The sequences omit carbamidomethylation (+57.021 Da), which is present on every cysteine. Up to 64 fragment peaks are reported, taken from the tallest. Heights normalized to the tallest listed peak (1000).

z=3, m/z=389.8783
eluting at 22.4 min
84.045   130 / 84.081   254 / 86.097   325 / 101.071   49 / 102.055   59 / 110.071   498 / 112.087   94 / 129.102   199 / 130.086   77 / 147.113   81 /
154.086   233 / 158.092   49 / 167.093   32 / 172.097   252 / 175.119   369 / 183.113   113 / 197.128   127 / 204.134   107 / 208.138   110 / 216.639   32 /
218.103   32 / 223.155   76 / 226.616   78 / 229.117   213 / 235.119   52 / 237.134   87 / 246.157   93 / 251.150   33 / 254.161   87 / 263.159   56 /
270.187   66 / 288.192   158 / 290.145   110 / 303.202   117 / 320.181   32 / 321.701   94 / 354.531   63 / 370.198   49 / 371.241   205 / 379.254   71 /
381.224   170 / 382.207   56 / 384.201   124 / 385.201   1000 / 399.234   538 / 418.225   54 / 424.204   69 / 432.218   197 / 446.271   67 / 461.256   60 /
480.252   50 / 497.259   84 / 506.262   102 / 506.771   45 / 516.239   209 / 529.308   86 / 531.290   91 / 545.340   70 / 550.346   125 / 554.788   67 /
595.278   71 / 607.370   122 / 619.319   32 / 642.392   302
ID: RIEPRPEDR [99%]
PTMs: none
Elemental formula: C48H82N18O16
Calculated mass: 1166.6156 Da
Share of listed intensity explained: 44%
From protein: Cytochrome c oxidase polypeptide 4 (RAM_11175, A0A9R0U7P3)
Organism: Amycolatopsis mediterranei
Neutral mass: 1166.613 Da
Peak annotations: 175.12: y1; 290.15: y2; 516.24: y4; 385.20: y6++; 506.26: y8++; 270.19: b2; 399.23: b3; 497.26: b8++; 158.09: y1-NH3; 381.22: b3-H2O; 382.21: b3-NH3; 371.24: a3; 384.20: precursor-NH3+++; 480.25: EPRP internal; 595.28: PRPED internal; 84.05: immonium E-H2O; 86.10: immonium L/I; 102.06: immonium E; 112.09: immonium R-NH3

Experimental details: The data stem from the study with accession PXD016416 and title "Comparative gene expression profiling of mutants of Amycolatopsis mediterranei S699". Sample source (organism): Amycolatopsis mediterranei S699. Experimental condition: material: cells. Digestion was done with trypsin. Instrument = Q Exactive.